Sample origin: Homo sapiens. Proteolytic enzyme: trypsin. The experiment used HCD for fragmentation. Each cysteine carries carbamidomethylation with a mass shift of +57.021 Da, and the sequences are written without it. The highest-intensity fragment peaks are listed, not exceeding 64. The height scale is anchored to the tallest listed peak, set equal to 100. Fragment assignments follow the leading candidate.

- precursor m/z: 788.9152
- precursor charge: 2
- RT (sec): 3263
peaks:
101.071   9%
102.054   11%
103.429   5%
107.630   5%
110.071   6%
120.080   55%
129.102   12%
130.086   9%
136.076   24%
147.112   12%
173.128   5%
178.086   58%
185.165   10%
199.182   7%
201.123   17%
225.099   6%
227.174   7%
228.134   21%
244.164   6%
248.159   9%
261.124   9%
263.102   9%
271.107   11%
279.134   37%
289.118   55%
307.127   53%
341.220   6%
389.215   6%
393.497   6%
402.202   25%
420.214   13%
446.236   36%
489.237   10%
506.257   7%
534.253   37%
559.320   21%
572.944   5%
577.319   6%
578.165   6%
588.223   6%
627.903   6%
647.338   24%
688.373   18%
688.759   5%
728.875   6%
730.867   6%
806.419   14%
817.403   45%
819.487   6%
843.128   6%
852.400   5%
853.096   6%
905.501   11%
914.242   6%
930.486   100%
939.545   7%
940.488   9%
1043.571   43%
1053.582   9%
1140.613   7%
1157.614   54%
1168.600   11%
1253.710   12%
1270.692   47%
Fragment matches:
147.112 y1 +K
389.215 y4 +GGQ
446.236 y5 +G
559.320 y6 +I
817.403 y8 +EE
930.486 y9 +L
1043.571 y10 +I
1157.614 y11 +N
1270.692 y12 +L
307.127 b2 +(ac)-YT
420.214 b3 +L
534.253 b4 +N
647.338 b5 +I
129.102 y1-H2O
130.086 y1-NH3
289.118 b2-H2O
402.202 b3-H2O
178.086 a1
279.134 a2
506.257 a4
199.182 internal IL-CO
227.174 internal IL
228.134 internal LN
341.220 internal LNI
101.071 imm Q
102.054 imm E
136.076 imm Y
Putative peptide: (ac)-YTLNILEEIGGGQK
ID confidence: 99%
Modifications: acetylation on the N-terminus
Formula: C70H113N17O24
Error: +0.9 ppm
Explained intensity: 70%
Backbone bonds with an ion: 9 of 13
Species: Homo sapiens
Measured neutral mass: 1575.816 Da
Stretches of unproven order: Y1-T2, G11-Q13